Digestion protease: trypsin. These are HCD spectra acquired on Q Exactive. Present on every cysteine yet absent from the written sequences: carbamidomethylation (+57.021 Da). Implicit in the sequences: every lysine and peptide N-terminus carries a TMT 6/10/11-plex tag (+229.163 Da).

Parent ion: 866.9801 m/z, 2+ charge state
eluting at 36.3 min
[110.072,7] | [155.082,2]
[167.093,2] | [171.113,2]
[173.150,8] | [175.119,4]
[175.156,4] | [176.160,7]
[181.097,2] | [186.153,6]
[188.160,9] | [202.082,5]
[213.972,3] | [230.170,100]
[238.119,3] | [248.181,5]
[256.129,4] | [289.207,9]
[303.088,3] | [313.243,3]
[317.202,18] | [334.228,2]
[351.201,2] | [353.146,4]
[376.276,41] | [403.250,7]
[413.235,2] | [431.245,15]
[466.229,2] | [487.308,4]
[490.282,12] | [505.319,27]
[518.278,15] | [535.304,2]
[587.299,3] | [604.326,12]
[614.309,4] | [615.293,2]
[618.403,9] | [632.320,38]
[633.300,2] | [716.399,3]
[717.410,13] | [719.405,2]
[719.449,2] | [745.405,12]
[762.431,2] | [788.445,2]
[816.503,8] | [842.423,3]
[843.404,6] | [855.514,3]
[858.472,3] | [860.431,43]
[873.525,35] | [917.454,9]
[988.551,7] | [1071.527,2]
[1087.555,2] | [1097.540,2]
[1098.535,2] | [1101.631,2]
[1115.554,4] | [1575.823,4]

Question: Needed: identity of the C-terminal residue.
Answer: Lysine (K).

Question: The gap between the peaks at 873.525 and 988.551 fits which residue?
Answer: With a residue mass of 115.027, aspartate (D) matches the gap of 115.026.

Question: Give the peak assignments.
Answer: [(376.276, "y1 +K"), (505.319, "y2 +E"), (618.403, "y3 +I"), (719.449, "y4 +T"), (816.503, "y5 +P"), (873.525, "y6 +G"), (988.551, "y7 +D"), (1101.631, "y8 +I"), (317.202, "b1 +S"), (431.245, "b2 +N"), (518.278, "b3 +S"), (632.320, "b4 +N"), (745.405, "b5 +I"), (860.431, "b6 +D"), (917.454, "b7 +G"), (1115.554, "b9 +PT"), (487.308, "y2-H2O"), (855.514, "y6-H2O"), (413.235, "b2-H2O"), (614.309, "b4-H2O"), (615.293, "b4-NH3"), (842.423, "b6-H2O"), (843.404, "b6-NH3"), (1097.540, "b9-H2O"), (1098.535, "b9-NH3"), (289.207, "a1"), (403.250, "a2"), (490.282, "a3"), (604.326, "a4"), (717.410, "a5"), (1087.555, "a9"), (858.472, "precursor-NH3++"), (155.082, "internal-GP"), (202.082, "internal-NS"), (238.119, "internal-GPT-H2O"), (256.129, "internal-GPT"), (230.170, "cleaved tag")]

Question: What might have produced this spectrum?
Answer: SNSNIDGPTIEK
Assignment confidence: almost certain, 99%
Lower-ranked matches: none close

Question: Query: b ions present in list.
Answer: b1, b2, b3, b4, b5, b6, b7 and b9.